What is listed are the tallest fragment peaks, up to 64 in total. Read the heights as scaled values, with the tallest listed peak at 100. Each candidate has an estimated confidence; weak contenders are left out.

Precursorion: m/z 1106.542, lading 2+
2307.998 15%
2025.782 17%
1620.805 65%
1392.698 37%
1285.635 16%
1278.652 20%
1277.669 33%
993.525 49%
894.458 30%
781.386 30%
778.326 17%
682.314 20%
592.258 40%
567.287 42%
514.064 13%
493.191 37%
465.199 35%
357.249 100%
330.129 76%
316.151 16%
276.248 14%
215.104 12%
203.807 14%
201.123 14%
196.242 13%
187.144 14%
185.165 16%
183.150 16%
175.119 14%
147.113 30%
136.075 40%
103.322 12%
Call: DVDYVVEDGQVVIVDSFTGR, probability 99%
Formula: C97H150N24O35; Calculated mass: 2211.0695 Da; Share of listed intensity explained: 61%; Bond coverage: 12 of 19; Protein: Protein translocase subunit SecA (secA, P28366); Location: 303-322; Taxon: Bacillus subtilis; Observed mass: 2211.069 Da
Peaks accounted for: 136.08: immonium Y, 175.12: y(1), 215.10: b(2), 330.13: b(3), 465.20: a(4), 493.19: b(4), 567.29: y(5), 592.26: b(5), 682.31: y(6), 781.39: y(7), 894.46: y(8), 993.53: y(9), 1277.67: y(12), 1392.70: y(13), 1620.81: y(15)

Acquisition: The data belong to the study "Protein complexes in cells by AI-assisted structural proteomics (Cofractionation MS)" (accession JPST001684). The biological source of the sample is Bacillus subtilis subsp. subtilis str. 168. Recorded for this sample: strain: 168. Peptides were produced with trypsin as the protease. Spectrometer: Q Exactive.